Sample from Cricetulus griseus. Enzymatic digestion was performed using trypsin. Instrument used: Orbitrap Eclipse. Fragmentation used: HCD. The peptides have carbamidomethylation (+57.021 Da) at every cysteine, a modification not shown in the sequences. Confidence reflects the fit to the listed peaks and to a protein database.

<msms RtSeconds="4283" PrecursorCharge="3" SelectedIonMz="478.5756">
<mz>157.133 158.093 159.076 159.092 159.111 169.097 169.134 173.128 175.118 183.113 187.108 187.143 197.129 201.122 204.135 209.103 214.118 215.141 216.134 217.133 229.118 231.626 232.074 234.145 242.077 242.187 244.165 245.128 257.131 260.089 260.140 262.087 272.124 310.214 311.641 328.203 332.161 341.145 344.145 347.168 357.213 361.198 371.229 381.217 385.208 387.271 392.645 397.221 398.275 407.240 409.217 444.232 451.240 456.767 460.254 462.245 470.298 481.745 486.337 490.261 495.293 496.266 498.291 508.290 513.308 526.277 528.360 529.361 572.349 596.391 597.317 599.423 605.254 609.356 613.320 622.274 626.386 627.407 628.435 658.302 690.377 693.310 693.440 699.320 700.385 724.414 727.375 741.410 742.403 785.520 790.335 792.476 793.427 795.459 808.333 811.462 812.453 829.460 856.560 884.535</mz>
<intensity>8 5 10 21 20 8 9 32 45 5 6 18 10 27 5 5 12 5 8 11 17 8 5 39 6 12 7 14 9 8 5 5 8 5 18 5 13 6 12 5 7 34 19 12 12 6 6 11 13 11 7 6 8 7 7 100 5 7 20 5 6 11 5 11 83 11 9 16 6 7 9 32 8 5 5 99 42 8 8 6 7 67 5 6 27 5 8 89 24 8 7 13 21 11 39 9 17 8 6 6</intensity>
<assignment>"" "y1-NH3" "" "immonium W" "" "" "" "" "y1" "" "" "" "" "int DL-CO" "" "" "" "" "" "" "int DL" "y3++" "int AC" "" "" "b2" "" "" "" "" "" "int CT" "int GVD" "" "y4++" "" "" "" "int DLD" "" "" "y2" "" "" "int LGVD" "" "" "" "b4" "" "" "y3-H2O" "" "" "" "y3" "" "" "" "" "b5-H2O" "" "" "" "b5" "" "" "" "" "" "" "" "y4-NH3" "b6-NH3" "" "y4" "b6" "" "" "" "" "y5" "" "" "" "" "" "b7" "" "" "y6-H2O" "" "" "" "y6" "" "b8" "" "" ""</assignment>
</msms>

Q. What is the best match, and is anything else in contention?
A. {"KLGVDLDACTWR": 0.99}
Looks chimeric with: GDSVIVVLR/2 at m/z 479.28, with 260.089 (b3), 387.271 (y3), 486.337 (y4), 599.423 (y5), 785.520 (y7)